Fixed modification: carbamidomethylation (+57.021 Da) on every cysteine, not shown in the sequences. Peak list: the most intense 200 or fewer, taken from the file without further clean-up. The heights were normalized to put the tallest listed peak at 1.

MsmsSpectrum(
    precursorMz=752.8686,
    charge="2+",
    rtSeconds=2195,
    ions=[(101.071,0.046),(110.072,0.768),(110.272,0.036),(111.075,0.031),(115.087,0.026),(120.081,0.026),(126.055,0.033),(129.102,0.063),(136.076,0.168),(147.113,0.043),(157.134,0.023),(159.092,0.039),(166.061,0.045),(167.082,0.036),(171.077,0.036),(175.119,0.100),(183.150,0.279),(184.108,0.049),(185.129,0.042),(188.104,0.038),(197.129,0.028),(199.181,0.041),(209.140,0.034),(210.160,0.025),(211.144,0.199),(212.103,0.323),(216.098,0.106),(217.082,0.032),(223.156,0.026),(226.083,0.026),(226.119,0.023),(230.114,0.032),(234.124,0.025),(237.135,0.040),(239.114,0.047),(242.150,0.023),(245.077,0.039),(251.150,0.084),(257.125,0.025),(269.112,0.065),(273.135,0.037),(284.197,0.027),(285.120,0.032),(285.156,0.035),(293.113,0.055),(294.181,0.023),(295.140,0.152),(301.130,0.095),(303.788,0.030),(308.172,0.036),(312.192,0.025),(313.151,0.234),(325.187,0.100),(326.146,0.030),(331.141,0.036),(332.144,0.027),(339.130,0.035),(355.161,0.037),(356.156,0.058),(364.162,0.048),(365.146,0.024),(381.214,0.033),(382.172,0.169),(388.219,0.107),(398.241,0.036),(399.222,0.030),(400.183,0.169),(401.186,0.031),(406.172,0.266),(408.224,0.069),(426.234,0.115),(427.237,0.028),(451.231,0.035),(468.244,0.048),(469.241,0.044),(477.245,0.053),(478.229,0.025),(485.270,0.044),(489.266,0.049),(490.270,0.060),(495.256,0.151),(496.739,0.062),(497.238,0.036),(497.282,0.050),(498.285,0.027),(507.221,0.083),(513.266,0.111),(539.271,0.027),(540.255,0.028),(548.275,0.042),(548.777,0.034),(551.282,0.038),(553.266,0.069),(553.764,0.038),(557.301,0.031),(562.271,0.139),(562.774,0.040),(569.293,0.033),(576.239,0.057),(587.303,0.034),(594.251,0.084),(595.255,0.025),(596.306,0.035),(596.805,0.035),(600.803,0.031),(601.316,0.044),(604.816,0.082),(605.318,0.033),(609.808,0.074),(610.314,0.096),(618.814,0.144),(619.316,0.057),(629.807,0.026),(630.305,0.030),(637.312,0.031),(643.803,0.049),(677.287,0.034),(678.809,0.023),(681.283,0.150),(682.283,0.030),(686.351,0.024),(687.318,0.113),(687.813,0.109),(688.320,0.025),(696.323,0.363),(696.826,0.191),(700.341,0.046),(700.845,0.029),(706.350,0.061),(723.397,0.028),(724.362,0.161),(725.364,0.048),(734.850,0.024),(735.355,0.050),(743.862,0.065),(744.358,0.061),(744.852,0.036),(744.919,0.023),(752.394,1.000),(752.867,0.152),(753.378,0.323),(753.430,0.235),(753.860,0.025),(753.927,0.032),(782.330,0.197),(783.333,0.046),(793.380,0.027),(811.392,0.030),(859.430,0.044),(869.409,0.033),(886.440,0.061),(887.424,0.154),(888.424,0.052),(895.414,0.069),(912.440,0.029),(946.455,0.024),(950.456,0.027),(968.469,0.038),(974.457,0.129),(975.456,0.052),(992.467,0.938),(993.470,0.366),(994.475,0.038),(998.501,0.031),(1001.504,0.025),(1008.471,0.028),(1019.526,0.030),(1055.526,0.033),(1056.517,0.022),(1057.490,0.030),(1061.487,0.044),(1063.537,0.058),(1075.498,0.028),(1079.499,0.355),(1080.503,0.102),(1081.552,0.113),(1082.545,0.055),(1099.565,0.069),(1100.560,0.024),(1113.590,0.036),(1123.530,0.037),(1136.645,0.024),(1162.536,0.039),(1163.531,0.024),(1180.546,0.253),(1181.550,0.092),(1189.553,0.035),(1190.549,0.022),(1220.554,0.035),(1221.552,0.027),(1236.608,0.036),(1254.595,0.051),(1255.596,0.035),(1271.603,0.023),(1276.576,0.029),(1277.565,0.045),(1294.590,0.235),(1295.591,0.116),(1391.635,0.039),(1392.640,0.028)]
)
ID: unknown

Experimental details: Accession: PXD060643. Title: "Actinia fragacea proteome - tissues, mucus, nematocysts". Material from Actinia fragacea was analysed. Protein digestion was performed with trypsin. Acquisition details: instrument Q Exactive HF, fragmentation HCD.